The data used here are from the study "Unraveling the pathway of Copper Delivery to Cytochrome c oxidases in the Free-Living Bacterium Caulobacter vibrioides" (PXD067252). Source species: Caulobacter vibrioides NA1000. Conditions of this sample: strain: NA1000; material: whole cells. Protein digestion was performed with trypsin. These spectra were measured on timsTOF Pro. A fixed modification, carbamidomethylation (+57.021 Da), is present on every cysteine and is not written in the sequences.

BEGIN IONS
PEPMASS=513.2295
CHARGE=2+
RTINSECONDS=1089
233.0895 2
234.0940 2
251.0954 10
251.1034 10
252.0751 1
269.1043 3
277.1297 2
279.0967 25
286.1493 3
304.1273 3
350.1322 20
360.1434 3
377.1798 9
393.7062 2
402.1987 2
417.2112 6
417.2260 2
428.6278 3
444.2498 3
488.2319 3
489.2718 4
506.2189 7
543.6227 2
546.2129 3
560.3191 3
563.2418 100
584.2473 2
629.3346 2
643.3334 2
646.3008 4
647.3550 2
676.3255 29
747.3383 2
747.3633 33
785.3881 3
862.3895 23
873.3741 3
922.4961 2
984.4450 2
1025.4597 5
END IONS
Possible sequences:
#1 YDAIGESDR | very strong, 99%
Formula: C42H64N12O18
Monoisotopic mass: 1024.4462 Da
Measured neutral mass: 1024.444 Da
Labelled peaks: 377.1798 = y(3) | 506.2189 = y(4) | 563.2418 = y(5) | 676.3255 = y(6) | 747.3633 = y(7) | 862.3895 = y(8) | 279.0967 = b(2) | 350.1322 = b(3) | 546.2129 = y(5)-NH3 | 251.1034 = a(2) | 1025.4597 = parent